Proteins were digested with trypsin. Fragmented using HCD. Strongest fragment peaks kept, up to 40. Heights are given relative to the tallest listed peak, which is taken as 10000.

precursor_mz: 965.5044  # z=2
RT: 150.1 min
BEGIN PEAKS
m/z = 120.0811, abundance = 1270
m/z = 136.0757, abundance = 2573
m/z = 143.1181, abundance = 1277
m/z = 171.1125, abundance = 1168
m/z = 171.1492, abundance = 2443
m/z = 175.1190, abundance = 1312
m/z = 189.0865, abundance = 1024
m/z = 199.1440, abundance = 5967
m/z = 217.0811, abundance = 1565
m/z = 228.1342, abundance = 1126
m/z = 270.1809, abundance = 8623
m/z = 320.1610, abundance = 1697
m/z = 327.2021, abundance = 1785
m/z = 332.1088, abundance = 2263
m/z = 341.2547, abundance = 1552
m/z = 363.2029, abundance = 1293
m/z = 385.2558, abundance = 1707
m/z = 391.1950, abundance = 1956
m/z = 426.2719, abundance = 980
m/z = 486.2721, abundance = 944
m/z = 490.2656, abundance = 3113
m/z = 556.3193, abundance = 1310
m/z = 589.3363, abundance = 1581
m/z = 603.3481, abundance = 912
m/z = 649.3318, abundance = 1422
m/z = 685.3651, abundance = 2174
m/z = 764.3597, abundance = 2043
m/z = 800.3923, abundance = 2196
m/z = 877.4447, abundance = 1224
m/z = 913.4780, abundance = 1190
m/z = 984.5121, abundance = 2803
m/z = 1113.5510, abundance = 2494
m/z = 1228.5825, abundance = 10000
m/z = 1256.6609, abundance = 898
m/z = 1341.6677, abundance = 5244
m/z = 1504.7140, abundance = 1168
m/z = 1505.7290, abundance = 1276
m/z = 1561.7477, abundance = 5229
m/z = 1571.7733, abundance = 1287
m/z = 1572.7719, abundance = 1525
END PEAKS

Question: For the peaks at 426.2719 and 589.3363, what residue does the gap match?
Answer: A difference of 163.0644 is observed; it matches tyrosine (Y), residue mass 163.0633.

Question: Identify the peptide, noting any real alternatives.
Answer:
- VVAVGYIN[Deamidated]EAIDEGNPLR (confidence 0.99)

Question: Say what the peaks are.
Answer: 136.0757 is imm Y, 143.1181 is int VA-CO, 171.1125 is int VA, 171.1492 is a2, 175.1190 is y1, 199.1440 is b2, 228.1342 is int AVG, 270.1809 is b3, 320.1610 is int VGY, 327.2021 is int VAVG, 385.2558 is y3, 391.1950 is int AVGY, 426.2719 is b5, 556.3193 is y5, 589.3363 is b6, 685.3651 is y6, 800.3923 is y7, 913.4780 is y8, 984.5121 is y9, 1113.5510 is y10, 1228.5825 is y11, 1341.6677 is y12, 1504.7140 is y13, 1505.7290 is y13 iso1, 1561.7477 is y14

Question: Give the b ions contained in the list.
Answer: b2, b3, b5 and b6.

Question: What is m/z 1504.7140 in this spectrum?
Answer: You are looking at y13 at m/z 1504.7140, which corresponds to the last 13 residues (YINEAIDEGNPLR), charge 1+.

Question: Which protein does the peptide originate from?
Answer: Ras GTPase-activating-like protein IQGAP2 (IQGAP2, Q13576), residues 454 to 471.